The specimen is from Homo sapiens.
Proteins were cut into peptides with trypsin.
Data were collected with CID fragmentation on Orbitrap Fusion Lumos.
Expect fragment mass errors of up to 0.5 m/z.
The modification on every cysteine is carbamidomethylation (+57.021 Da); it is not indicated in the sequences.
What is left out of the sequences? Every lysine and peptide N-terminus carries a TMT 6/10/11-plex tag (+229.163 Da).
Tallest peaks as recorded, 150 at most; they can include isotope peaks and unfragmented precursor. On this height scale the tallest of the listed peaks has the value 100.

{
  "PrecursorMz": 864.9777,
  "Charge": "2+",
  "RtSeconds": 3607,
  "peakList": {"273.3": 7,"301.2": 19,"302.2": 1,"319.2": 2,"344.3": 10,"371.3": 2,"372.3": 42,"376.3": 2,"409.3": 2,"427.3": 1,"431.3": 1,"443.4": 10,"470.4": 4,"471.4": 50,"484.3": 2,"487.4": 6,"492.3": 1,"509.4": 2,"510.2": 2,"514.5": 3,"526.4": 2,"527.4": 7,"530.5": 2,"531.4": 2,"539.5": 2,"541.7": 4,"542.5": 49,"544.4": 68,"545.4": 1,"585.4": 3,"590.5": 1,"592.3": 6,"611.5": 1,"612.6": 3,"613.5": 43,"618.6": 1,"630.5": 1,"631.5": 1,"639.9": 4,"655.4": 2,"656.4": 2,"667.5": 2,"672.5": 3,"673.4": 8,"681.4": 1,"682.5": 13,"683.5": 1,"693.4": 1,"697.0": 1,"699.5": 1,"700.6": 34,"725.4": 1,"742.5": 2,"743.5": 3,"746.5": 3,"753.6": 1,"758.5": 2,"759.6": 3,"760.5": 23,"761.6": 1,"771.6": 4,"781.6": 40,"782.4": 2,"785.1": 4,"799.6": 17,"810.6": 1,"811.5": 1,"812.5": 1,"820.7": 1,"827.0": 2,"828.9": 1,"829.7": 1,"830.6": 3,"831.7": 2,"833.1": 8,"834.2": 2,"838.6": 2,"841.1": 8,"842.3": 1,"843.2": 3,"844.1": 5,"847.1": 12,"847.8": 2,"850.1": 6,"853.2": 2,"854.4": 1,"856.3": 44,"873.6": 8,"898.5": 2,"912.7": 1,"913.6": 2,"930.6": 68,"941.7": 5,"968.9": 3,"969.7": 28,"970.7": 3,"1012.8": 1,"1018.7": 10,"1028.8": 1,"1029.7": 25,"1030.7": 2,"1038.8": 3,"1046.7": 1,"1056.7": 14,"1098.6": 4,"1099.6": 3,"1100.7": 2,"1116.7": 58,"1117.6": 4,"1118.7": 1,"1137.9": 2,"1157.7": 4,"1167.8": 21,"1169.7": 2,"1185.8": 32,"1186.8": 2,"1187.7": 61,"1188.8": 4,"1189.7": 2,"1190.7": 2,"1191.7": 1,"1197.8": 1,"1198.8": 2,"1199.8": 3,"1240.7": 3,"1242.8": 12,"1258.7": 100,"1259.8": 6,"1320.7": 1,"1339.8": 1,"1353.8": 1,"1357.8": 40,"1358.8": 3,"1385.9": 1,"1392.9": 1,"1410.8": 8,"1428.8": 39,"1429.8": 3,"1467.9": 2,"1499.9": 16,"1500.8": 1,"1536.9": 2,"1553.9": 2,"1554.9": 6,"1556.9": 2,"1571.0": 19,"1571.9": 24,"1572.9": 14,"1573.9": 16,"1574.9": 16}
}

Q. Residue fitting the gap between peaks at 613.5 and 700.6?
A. A gap of 87.1 fits serine (S), residue mass 87.0.

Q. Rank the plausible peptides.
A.
#1 AAVAASVGLSEGPAGSR, probability 99%

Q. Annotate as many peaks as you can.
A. 487.4 y5 | 544.4 y6 | 673.4 y7 | 760.5 y8 | 873.6 y9 | 930.6 y10 | 1029.7 y11 | 1116.7 y12 | 1187.7 y13 | 1258.7 y14 | 1357.8 y15 | 1428.8 y16 | 372.3 b2 | 471.4 b3 | 542.5 b4 | 613.5 b5 | 700.6 b6 | 799.6 b7 | 969.7 b9 | 1056.7 b10 | 1185.8 b11 | 1242.8 b12 | 1467.9 b15 | 1554.9 b16 | 470.4 y5-NH3 | 526.4 y6-H2O | 527.4 y6-NH3 | 743.5 y8-NH3 | 913.6 y10-NH3 | 1098.6 y12-H2O | 1169.7 y13-H2O | 1240.7 y14-H2O | 682.5 b6-H2O | 781.6 b7-H2O | 1038.8 b10-H2O | 1167.8 b11-H2O | 1536.9 b16-H2O | 273.3 a1 | 344.3 a2 | 443.4 a3 | 514.5 a4 | 672.5 a6 | 771.6 a7 | 941.7 a9 | 1157.7 a11 | 301.2 b1 or y3-H2O | 856.3 parent-H2O(2+) | 545.4 y6 13C | 683.5 b6-H2O 13C | 761.6 y8 13C | 970.7 b9 13C | 1030.7 y11 13C | 1117.6 y12 13C | 1186.8 b11 13C | 1188.8 y13 13C | 1259.8 y14 13C | 1358.8 y15 13C | 1429.8 y16 13C

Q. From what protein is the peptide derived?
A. Threonylcarbamoyl-AMP synthase (YRDC, Q86U90), residues 12 to 28.

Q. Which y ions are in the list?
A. y5, y6, y7, y8, y9, y10, y11, y12, y13, y14, y15 and y16.

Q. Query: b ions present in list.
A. b2, b3, b4, b5, b6, b7, b9, b10, b11, b12, b15 and b16.

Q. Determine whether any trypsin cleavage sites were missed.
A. The peptide contains none.